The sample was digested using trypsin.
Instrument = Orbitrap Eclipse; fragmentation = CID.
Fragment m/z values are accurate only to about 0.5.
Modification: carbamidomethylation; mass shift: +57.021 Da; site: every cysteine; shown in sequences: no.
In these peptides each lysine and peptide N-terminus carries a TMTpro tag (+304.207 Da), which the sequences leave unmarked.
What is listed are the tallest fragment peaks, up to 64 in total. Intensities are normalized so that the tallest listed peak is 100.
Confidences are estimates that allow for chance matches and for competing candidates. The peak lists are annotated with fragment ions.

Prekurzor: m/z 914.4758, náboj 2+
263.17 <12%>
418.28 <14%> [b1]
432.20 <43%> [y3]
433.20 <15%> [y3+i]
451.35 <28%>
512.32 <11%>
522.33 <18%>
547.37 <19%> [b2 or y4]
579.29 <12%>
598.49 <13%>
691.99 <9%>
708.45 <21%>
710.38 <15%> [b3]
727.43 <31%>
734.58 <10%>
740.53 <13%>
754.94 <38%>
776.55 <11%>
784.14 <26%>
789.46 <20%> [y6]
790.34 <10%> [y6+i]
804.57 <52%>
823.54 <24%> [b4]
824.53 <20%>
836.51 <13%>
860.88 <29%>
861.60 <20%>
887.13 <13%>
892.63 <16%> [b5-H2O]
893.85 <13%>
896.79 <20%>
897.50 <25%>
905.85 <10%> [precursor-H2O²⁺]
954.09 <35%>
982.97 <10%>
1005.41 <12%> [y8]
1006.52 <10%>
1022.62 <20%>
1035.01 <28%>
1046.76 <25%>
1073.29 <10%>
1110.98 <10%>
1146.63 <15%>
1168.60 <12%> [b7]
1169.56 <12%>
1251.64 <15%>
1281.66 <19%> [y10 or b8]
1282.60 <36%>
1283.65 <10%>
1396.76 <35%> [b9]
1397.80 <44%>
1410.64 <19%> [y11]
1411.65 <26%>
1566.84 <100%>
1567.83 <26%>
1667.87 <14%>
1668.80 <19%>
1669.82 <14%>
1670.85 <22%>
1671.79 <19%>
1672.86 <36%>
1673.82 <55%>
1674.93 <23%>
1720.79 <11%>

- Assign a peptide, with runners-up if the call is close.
  IEYLSEELDAWR (99%)

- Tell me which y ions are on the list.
  y3, y6, y8 and y11.

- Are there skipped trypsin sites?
  Missed sites: 0.

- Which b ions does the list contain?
  b1, b3, b4, b7 and b9.